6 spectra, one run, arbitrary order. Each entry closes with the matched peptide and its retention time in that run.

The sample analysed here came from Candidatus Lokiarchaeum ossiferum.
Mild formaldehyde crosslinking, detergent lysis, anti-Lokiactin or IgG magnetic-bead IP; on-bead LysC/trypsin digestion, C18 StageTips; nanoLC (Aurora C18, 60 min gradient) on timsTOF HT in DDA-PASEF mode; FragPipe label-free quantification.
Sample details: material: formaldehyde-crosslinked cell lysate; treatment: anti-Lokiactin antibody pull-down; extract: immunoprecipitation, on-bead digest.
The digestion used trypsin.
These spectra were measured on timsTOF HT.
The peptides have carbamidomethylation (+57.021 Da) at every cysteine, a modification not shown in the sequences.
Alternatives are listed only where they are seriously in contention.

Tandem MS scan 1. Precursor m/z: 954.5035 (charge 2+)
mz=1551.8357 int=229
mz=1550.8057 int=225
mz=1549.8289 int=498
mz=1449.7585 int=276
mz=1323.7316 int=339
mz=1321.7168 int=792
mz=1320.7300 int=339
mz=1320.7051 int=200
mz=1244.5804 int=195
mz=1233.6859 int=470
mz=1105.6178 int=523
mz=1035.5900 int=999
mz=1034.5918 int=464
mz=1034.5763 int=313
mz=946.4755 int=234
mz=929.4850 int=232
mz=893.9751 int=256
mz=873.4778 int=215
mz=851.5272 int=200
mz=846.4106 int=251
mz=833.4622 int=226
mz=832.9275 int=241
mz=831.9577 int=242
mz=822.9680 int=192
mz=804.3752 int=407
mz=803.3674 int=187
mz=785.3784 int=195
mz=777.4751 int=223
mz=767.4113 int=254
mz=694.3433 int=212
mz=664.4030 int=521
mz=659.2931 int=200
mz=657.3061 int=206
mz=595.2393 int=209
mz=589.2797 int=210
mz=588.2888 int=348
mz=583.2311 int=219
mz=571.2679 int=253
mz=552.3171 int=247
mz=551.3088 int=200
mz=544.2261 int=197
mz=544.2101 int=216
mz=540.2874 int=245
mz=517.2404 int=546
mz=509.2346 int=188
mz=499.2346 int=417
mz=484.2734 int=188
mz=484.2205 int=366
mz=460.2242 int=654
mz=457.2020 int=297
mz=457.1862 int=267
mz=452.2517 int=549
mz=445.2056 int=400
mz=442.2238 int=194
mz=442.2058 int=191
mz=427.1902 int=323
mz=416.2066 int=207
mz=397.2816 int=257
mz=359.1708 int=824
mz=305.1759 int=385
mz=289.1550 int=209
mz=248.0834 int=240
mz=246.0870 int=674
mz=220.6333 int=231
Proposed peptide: NMITGASQADAAILVFSAK
Est. probability: 0.99
Explained peaks: 305.1759 is y3 | 452.2517 is y4 | 551.3088 is y5 | 664.4030 is y6 | 777.4751 is y7 | 1034.5918 is y10 | 1105.6178 is y11 | 1233.6859 is y12 | 1320.7051 is y13 | 1549.8289 is y16 | 831.9577 is y17++ | 246.0870 is b2 | 359.1708 is b3 | 460.2242 is b4 | 517.2404 is b5 | 588.2888 is b6 | 803.3674 is b8 | 1244.5804 is b13 | 442.2058 is b4-H2O | 499.2346 is b5-H2O | 657.3061 is b7-H2O | 397.2816 is int. AILV
Elution time: 57.1 minutes

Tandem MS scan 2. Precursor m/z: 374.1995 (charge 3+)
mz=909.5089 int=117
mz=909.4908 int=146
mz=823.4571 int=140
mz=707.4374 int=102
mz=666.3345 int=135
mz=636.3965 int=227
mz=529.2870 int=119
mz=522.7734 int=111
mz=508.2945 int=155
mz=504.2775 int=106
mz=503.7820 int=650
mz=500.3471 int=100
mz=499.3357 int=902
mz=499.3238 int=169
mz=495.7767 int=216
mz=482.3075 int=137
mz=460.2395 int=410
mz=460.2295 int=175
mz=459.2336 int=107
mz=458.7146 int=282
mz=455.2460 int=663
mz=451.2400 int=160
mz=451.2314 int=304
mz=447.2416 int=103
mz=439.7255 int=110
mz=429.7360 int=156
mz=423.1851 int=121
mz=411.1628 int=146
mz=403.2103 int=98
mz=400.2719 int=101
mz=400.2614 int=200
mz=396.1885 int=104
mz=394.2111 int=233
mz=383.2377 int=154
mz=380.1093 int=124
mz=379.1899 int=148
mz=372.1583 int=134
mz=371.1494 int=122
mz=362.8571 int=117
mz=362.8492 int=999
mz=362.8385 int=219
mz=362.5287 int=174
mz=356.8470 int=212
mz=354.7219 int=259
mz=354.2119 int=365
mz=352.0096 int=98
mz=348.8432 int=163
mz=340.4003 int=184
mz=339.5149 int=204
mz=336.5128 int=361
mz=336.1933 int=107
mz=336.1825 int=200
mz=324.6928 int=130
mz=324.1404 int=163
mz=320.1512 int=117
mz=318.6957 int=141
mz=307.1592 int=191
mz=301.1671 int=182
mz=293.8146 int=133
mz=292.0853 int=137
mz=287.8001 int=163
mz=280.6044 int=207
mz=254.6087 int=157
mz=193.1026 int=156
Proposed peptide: NPSDAHVRPK
Est. probability: 0.99
Explained peaks: 400.2719 is y3 | 499.3357 is y4 | 636.3965 is y5 | 318.6957 is y5++ | 707.4374 is y6 | 909.4908 is y8 | 455.2460 is y8++ | 503.7820 is y9++ | 383.2377 is y3-NH3 | 482.3075 is y4-NH3 | 411.1628 is int. SDAH
Elution time: 10.8 minutes

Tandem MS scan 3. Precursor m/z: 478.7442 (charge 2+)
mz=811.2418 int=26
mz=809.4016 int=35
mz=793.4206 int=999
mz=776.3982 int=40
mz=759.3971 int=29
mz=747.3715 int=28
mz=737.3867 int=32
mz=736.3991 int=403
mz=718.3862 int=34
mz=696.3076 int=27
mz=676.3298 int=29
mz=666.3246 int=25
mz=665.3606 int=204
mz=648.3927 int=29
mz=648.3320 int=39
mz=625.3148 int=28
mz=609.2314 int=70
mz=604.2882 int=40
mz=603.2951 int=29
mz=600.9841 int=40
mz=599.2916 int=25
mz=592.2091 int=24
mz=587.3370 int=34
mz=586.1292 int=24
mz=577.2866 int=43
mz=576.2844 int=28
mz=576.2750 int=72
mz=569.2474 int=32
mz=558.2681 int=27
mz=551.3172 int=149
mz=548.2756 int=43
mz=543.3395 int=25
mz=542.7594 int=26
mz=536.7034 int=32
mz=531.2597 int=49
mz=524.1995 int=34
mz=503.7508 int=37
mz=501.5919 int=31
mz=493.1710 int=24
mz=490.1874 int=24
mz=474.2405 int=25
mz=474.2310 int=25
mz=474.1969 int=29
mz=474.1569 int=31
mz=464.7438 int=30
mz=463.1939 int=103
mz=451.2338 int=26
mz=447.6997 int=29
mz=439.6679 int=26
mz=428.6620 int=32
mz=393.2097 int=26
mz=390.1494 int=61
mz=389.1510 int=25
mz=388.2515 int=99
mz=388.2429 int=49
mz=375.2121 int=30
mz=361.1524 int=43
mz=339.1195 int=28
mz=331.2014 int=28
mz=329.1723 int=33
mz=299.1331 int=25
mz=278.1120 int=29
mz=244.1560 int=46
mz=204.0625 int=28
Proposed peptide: YGANYGIAK
Est. probability: 0.99
Explained peaks: 388.2515 is y4 | 551.3172 is y5 | 665.3606 is y6 | 736.3991 is y7 | 793.4206 is y8 | 648.3320 is y6-NH3 | 776.3982 is y8-NH3 | 389.1510 is b4-NH3 | 609.2314 is b6-NH3 | 278.1120 is int. NY
Elution time: 24.8 minutes

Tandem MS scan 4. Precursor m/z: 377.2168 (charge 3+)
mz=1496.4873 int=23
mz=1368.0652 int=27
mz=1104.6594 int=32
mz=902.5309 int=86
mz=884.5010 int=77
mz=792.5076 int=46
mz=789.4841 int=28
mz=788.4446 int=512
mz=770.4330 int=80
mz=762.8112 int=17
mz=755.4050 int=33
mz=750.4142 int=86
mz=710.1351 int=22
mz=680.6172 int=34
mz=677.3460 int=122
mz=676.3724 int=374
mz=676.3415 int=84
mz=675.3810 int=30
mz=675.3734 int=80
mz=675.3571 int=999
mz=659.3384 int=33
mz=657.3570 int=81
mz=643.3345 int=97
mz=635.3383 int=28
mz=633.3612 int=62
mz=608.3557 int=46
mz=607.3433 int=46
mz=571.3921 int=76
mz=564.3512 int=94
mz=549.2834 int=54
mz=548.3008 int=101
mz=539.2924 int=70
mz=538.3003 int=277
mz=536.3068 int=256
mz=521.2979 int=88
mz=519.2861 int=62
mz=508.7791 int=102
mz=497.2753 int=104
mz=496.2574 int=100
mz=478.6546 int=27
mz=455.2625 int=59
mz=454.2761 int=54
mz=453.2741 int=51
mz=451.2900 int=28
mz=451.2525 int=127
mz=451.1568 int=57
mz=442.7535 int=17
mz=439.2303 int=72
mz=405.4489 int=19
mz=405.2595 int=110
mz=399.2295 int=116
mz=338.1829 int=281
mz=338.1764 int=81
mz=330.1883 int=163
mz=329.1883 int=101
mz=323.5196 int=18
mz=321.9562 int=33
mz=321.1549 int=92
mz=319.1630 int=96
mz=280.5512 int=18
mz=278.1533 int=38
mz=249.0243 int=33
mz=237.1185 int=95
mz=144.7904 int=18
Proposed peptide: LDIIHSIYR
Est. probability: 0.99
Explained peaks: 338.1829 is y2 | 538.3003 is y4 | 675.3571 is y5 | 788.4446 is y6 | 508.7791 is y8++ | 321.1549 is y2-NH3 | 657.3570 is y5-H2O | 770.4330 is y6-H2O | 884.5010 is y7-NH3 | 442.7535 is y7-NH3++
Elution time: 43.1 minutes

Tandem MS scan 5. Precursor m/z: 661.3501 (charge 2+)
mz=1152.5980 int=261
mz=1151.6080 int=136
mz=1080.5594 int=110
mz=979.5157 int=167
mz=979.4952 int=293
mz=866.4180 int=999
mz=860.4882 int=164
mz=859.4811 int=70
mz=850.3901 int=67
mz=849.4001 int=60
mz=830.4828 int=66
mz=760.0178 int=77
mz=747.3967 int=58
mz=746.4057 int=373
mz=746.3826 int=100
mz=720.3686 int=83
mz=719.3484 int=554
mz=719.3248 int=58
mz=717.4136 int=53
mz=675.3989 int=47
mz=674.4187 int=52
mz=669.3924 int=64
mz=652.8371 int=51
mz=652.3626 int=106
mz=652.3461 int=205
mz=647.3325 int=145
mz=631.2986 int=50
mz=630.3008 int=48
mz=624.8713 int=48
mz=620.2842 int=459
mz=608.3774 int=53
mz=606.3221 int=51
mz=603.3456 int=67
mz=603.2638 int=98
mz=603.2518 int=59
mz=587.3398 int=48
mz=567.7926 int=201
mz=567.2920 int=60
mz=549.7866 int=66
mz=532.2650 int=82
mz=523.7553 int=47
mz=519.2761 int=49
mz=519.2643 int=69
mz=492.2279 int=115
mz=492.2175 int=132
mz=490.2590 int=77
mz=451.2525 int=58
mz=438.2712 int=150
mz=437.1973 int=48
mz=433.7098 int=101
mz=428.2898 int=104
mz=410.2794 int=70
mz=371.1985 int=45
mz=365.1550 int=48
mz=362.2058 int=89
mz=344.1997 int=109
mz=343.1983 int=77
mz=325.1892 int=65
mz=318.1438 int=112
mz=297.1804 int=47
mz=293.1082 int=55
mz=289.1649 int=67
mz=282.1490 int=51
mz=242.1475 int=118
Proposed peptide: GIATLFVQQGCK
Est. probability: 0.99
Explained peaks: 492.2279 is y4 | 620.2842 is y5 | 719.3484 is y6 | 866.4180 is y7 | 433.7098 is y7++ | 979.4952 is y8 | 490.2590 is y8++ | 1080.5594 is y9 | 1151.6080 is y10 | 242.1475 is b3 | 343.1983 is b4 | 603.3456 is b6 | 830.4828 is b8 | 603.2518 is y5-NH3 | 849.4001 is y7-NH3 | 532.2650 is y9-NH3++ | 567.2920 is y10-H2O++ | 567.7926 is y10-NH3++ | 325.1892 is b4-H2O | 438.2712 is b5-H2O | 652.3461 is precursor-H2O++ | 652.8371 is precursor-NH3++ | 344.1997 is int. TLF-H2O | 362.2058 is int. TLF
Elution time: 44.1 minutes

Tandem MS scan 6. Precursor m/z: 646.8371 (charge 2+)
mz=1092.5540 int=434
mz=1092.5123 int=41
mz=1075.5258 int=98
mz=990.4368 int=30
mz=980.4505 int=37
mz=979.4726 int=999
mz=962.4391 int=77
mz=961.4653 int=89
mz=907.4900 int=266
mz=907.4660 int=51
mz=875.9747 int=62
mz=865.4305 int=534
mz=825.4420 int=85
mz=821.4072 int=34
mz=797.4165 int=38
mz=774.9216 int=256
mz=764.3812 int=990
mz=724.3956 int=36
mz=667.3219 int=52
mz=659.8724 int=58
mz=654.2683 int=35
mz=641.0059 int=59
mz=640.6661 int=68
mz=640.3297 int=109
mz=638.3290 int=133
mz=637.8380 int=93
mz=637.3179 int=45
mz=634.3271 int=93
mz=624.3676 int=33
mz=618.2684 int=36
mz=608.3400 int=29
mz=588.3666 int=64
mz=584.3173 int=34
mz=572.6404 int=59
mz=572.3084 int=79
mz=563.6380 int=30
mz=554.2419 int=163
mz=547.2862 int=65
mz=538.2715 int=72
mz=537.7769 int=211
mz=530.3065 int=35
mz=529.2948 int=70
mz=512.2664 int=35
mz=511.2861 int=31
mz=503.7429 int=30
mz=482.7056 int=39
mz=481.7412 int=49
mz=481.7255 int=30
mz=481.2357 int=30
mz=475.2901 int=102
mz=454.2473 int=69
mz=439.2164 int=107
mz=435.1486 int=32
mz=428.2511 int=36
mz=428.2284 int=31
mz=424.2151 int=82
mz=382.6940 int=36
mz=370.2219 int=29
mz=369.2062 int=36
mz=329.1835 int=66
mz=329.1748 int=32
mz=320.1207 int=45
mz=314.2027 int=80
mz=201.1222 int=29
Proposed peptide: SLINTPIDYEK
Est. probability: 0.99
Explained peaks: 439.2164 is y3 | 554.2419 is y4 | 667.3219 is y5 | 764.3812 is y6 | 382.6940 is y6++ | 865.4305 is y7 | 979.4726 is y8 | 1092.5540 is y9 | 201.1222 is b2 | 314.2027 is b3 | 428.2511 is b4 | 529.2948 is b5 | 424.2151 is y7-H2O++ | 961.4653 is y8-H2O | 962.4391 is y8-NH3 | 481.2357 is y8-H2O++ | 481.7255 is y8-NH3++ | 1075.5258 is y9-NH3 | 537.7769 is y9-H2O++ | 538.2715 is y9-NH3++ | 511.2861 is b5-H2O | 512.2664 is b5-NH3 | 608.3400 is b6-H2O | 637.8380 is precursor-H2O++ | 638.3290 is precursor-NH3++ | 329.1835 is int. INT
Elution time: 41.1 minutes